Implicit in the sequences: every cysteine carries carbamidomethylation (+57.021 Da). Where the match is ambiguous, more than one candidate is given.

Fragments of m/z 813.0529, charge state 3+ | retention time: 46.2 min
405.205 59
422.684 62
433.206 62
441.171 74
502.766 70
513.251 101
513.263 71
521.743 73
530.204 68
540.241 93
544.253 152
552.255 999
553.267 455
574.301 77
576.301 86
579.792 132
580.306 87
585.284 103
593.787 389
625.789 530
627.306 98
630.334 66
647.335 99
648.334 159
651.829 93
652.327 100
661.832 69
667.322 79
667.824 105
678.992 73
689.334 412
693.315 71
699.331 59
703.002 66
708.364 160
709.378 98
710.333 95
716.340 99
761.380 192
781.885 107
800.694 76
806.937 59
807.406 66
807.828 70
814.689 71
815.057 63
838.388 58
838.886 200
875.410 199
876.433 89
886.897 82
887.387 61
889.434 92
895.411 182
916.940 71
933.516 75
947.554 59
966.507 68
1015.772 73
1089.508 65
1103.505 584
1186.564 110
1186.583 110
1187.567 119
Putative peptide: VTEFGINPDNVFPMWDWVGGR with an M+1 precursor (good)
Molecular formula: C113H158N28O31S
Calculated monoisotopic mass: 2435.1369 Da
Intensity explained: 47%
Cleavages seen: 8 of 20
Observed mass: 2436.137 Da (M+1 peak)
Residues whose order the peaks leave open: V1-E3, F4-I6, P8-V11, P13-M14, W17-R21
Explained peaks:
y9^2+	552.255
y9	1103.505
y10^2+	625.789
y6	689.334
y14^2+ M+1	838.886
y7	875.410
b7	761.380
y15^2+	895.411
b6 M+1	648.334
b11	1186.583
b6	647.335
y15-NH3^2+	886.897
y5	574.301
internal-NPDN	441.171
internal-PMWD	530.204
y18^3+	703.002
y14^2+	838.388

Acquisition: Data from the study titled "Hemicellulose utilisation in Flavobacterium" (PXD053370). Origin (species): Flavobacterium sp. F52. Conditions of this sample: strain: DSM2064 (UW101); material: whole cells; medium: minimal A medium with xyloglucan. Protease: trypsin. Note that the instrument was Orbitrap Fusion.